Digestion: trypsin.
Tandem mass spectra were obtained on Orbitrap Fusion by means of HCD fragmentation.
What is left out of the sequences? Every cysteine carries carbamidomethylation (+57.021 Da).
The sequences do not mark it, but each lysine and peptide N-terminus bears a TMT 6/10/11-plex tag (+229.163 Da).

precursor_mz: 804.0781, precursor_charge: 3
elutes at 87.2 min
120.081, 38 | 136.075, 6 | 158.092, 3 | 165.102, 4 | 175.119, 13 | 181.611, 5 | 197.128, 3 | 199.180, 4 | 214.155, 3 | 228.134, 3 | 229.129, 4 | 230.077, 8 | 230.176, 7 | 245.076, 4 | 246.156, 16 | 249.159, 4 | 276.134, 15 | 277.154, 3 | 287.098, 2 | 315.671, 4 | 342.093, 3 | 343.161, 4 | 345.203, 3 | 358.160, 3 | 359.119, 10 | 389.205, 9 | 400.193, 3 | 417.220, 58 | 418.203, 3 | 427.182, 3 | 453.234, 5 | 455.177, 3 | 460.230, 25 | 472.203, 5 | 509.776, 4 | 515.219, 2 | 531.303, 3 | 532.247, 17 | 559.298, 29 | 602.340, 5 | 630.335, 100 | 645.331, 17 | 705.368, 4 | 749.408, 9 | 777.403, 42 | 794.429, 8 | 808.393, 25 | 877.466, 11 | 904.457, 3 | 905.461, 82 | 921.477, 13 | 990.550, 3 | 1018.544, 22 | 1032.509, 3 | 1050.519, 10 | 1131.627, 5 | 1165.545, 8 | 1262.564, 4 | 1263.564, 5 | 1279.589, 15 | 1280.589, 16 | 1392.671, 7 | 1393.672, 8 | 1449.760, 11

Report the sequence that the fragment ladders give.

The precursor appears at m/z 804.0781 with charge 3+; its neutral mass is 2409.212 Da.

Reading the y ions from the C-terminus, with water plus a proton (19.018) as the start:
y1 175.119: +156.101 = R
y2 246.156: +71.037 = A
y4 417.220: +171.064 = a mass that would fit G + N
y5 532.247: +115.027 = D
y6 645.331: +113.084 = L/I
y7 808.393: +163.062 = Y
y8 921.477: +113.084 = L/I
y9 1050.519: +129.042 = E
y10 1165.545: +115.026 = D
y11 1279.589: +114.044 = N
y12 1392.671: +113.082 = L/I
From the final y ion to the full peptide (MH+): 1017.55 = unidentified residues

b fragments, read from the N-terminus, starting with one proton (1.007):
b(n) 559.298: +558.291 = unidentified residues
b(n) 630.335: +71.037 = A
b(n) 777.403: +147.068 = F
b(n) 905.461: +128.058 = Q
b(n) 1018.544: +113.083 = L/I
b(n) 1131.627: +113.083 = L/I

Result: [558.291]AFQLLNDELYLD[171.064]AR, incomplete where a mass is shown. L is written for L/I.

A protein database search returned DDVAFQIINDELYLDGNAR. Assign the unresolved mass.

Gap 558.291 -> [TMT6plex]-DDV (558.285)
Gap 171.064 -> GN (171.064)
Peptide mass: 2409.202 Da (calculated).

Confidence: 99%
Matched peaks: 120.08 Imm-F; 136.08 Imm-Y; 158.09 y1-NH3; 175.12 y1; 228.13 int(IN); 229.13 y2-NH3; 230.08 int(ND); 245.08 int(DE); 246.16 y2; 249.16 int(LY-CO); 276.13 int(FQ); 277.15 int(LY); 287.10 int(DGN); 343.16 int(IND); 358.16 int(DEL); 359.12 int(NDE); 400.19 y4-NH3; 417.22 y4; 472.20 int(INDE); 515.22 y5-NH3; 532.25 y5; 559.30 b3; 630.34 b4; 645.33 y6; 777.40 b5; 808.39 y7; 877.47 a6; 904.46 y8-NH3; 905.46 b6; 921.48 y8; 990.55 a7; 1018.54 b7; 1032.51 y9-H2O; 1050.52 y9; 1131.63 b8; 1165.55 y10; 1262.56 y11-NH3; 1263.56 y11-NH3 isotope; 1279.59 y11; 1280.59 y11 isotope; 1392.67 y12; 1393.67 y12 isotope